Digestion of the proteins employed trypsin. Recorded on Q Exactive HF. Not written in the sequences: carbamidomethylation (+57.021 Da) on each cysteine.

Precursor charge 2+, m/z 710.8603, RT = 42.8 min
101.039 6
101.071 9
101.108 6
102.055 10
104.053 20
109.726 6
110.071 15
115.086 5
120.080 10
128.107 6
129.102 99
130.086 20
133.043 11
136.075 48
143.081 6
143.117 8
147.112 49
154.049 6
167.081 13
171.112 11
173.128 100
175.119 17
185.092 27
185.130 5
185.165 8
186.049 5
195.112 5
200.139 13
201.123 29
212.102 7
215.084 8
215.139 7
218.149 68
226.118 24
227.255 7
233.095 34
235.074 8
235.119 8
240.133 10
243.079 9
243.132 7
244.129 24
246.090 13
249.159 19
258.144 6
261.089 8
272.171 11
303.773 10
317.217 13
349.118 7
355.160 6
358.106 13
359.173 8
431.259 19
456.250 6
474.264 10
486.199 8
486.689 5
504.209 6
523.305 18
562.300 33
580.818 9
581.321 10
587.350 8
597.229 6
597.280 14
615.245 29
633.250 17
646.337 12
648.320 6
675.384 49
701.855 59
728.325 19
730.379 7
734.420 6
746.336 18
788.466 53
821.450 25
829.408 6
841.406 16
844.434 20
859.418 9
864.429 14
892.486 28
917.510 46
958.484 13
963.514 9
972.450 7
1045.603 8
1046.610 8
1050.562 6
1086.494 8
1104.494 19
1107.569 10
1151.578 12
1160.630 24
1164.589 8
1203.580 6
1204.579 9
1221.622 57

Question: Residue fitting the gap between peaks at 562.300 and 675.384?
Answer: The observed gap, 113.084, agrees with the residue mass of leucine or isoleucine (L/I), 113.084.

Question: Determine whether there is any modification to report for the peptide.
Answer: Modifications to report: none.

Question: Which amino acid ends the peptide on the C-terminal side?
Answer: Lysine, written K.

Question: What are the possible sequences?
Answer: EMDKEILMNVAK (high)

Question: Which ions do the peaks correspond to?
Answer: 147.112 y1+; 218.149 y2+; 317.217 y3+; 431.259 y4+; 562.300 y5+; 675.384 y6+; 788.466 y7+; 917.510 y8+; 1045.603 y9+; 523.305 y9++; 1160.630 y10+; 580.818 y10++; 646.337 y11++; 261.089 b2+; 504.209 b4+; 633.250 b5+; 746.336 b6+; 859.418 b7+; 1104.494 b9+; 1203.580 b10+; 129.102 y1-H2O+; 130.086 y1-NH3+; 200.139 y2-H2O+; 201.123 y2-NH3+; 243.079 b2-H2O+; 358.106 b3-H2O+; 486.199 b4-H2O+; 615.245 b5-H2O+; 728.325 b6-H2O+; 841.406 b7-H2O+; 972.450 b8-H2O+; 1086.494 b9-H2O+; 102.055 a1+; 233.095 a2+; 701.855 prec-H2O++; 143.117 internal VA-CO; 171.112 internal VA; 215.139 internal EI-CO; 240.133 internal KE-H2O; 243.132 internal EI; 244.129 internal DK; 246.090 internal MN; 258.144 internal KE; 359.173 internal LMN; 101.108 immonium K; 104.053 immonium M; 581.321 y10++ isotope; 1046.610 y9+ isotope; 1204.579 b10+ isotope

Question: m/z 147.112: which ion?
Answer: The peak at m/z 147.112 is assigned to y1+, which represents the last residue (K), charge 1+.